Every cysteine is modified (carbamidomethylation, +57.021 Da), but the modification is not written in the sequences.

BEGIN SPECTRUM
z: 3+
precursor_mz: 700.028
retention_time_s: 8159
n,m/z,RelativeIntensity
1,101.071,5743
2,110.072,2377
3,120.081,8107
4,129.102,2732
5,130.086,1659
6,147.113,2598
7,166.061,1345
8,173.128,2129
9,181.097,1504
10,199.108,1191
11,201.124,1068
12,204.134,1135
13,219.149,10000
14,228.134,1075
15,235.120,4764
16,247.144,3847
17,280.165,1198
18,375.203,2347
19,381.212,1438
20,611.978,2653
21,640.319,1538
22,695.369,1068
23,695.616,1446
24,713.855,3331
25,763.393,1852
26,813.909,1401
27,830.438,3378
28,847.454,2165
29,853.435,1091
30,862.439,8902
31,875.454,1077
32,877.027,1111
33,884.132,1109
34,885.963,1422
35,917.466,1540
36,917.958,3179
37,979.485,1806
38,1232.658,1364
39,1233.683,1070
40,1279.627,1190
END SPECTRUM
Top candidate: FVQPTVFSNVTDEM[+15.9949]RIAK 0.90
Mods: oxidation on M14
Explained intensity: 71%
Cleavages seen: 8 of 17
Taxon: Homo sapiens
Stretches of unproven order: F1-V2, S8-V10, T11-A17
Peak annotations:
* 101.071 = Q immonium
* 120.081 = F immonium
* 129.102 = y_1-H2O
* 130.086 = y_1-NH3
* 147.113 = y_1
* 181.097 = internal-PT-H2O
* 199.108 = internal-PT
* 201.124 = y_2-NH3
* 219.149 = a_2
* 228.134 = internal-VQ
* 247.144 = b_2
* 375.203 = b_3
* 640.319 = y_11++
* 713.855 = y_12++
* 763.393 = y_13++
* 813.909 = y_14++
* 830.438 = y_15-CH4SO++
* 853.435 = y_15-H2O++
* 862.439 = y_15++
* 917.466 = y_16-H2O++
* 917.958 = y_16-NH3++
* 979.485 = y_8
* 1279.627 = y_11

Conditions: The sample was taken from Homo sapiens. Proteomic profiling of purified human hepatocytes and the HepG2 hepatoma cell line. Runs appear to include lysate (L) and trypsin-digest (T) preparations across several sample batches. Experimental condition: method: Q Exactive, LC-MS/MS. The data were collected using HCD fragmentation.